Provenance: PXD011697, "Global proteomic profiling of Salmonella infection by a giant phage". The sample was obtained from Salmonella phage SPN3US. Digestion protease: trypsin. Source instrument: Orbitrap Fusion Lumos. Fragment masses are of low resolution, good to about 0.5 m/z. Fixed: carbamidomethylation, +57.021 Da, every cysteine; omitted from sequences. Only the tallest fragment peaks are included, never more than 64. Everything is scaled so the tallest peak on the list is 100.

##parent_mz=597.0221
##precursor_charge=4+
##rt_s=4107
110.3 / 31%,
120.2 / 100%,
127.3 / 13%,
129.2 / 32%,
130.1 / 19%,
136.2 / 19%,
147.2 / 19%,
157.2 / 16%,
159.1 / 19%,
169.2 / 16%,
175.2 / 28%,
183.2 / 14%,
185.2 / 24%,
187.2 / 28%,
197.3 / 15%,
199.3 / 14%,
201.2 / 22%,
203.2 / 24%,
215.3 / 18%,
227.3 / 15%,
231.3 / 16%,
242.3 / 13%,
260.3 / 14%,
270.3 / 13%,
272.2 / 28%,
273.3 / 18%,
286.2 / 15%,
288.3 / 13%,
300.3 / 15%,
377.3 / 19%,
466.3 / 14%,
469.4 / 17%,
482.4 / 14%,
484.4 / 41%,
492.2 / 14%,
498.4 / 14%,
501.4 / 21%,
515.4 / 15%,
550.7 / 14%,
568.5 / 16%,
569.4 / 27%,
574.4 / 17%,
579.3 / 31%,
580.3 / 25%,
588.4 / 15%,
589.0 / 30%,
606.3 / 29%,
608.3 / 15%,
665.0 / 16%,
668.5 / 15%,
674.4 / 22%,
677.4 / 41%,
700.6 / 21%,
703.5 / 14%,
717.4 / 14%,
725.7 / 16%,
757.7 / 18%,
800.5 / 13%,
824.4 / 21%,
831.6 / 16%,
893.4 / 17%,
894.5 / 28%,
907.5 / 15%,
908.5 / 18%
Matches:
- HYDEM[Oxidation]KDVTIAELFANDSDR: 99%
Modifications: oxidation on M5 | Molecular formula: C101H153N27O38S | Error: +0.1 ppm | Cleavages seen: 8 of 19 | Observed mass: 2384.059 Da | Order not fixed by the main ion series: H1-T9, A11-L13, S18-D19
Peaks accounted for:
- Imm-H, 110.3
- Imm-F, 120.2
- Imm-Y, 136.2
- y1, 175.2
- y2-H2O, 272.2
- y3, 377.3
- y4, 492.2
- b9++, 568.5
- y10++, 569.4
- y5, 606.3
- y6, 677.4
- y7, 824.4